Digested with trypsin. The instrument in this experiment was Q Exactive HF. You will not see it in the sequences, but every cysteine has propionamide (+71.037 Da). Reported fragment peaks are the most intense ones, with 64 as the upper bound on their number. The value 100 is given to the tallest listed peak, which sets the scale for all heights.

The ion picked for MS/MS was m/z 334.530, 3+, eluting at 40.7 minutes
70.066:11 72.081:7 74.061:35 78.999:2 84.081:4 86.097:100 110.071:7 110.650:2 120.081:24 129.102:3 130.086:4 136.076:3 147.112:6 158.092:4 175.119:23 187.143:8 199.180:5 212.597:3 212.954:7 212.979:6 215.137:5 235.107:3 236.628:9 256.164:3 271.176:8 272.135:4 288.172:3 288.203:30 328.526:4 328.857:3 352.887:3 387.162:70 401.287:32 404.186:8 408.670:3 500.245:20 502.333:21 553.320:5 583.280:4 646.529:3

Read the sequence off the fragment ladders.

The neutral mass of the precursor (m/z 334.530, 3+) is 1000.568 Da.

y-ion ladder, read starting at the C-terminus, from H2O plus a proton (19.018):
y1 175.119: +156.101 = R
y2 288.203: +113.084 = L/I
y3 401.287: +113.084 = L/I
y4 502.333: +101.046 = T
The gap from the last y ion to the whole peptide (MH+) is 499.24, which corresponds to an unresolved gap

In the b series, reading runs from the N-terminus and begins at a proton (1.007):
b2 272.135: +271.128 = tentatively D + R, order unknown
b3 387.162: +115.027 = D
b4 500.245: +113.083 = L/I

So far the sequence reads <271.128>DLTLLR, with masses in place of the unread parts. Any L could be I.

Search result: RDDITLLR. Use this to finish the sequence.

The gap of 271.128 is RD, calculated 271.128.
Its calculated mass is 1000.567 Da, and the precursor gives 1000.568.

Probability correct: 0.99
Peaks accounted for: 86.097 (imm L/I), 387.162 (b3), 74.061 (imm T), 401.287 (y3), 288.203 (y2), 175.119 (y1), 502.333 (y4), 500.245 (b4), 187.143 (internal IT-28), 271.176 (y2-17), 215.137 (internal IT), 583.280 (b5-18), 328.526 (precursor-18^3), 272.135 (b2), 158.092 (y1-17), 328.857 (precursor-17^3)